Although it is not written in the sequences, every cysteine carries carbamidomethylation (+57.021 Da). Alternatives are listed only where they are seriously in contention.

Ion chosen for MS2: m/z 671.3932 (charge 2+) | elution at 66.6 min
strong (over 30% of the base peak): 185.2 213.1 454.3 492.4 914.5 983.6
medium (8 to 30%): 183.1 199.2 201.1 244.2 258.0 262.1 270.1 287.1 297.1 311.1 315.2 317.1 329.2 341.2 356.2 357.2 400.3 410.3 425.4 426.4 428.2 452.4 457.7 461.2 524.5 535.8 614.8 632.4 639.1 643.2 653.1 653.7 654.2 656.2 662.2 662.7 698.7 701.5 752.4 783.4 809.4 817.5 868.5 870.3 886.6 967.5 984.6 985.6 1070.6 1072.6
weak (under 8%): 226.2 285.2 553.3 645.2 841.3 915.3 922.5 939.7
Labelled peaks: 244.2 [y2 +PK]; 454.3 [y4 +PL]; 553.3 [y5 +V]; 817.5 [y7 +YT]; 914.5 [y8 +P]; 1072.6 [y10 +SA]; 213.1 [b2 +VL]; 270.1 [b3 +G]; 428.2 [b5 +SA]; 226.2 [y2-H2O]; 410.3 [b5-H2O]; 967.5 [b10-H2O]; 185.2 [a2]; 329.2 [a4]; 400.3 [a5]; 1070.6 [a11]; 985.6 [y9 or b10]; 915.3 [y8 iso1]
Top candidate: VLGSAPYTVPLPK
Match probability: 0.99
Other possibilities: none
PTMs: none | Elemental formula: C64H104N14O17 | Precursor mass error: +1.1 ppm | Share of listed intensity explained: 42% | Cleavages seen: 7 of 12 | Protein match: MICOS complex subunit Mic60 (Immt, Q8CAQ8) | Observed mass: 1340.772 Da | Cleavage: one end was not made by the enzyme | Order taken from the database: V1-L2, S4-A5, Y7-T8, P10-L11, P12-K13

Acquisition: Origin (species): Mus musculus. Conditions of this sample: material: oncogene-expressing (E1A, HRas G12V) mouse embryonic fibroblasts; genotype: control shRNA (Renilla); medium: DMEM with 10% FBS. The proteins were cleaved with trypsin. Instrument: Orbitrap Eclipse; fragmentation: HCD. Fragment masses are of low resolution, good to about 0.5 m/z.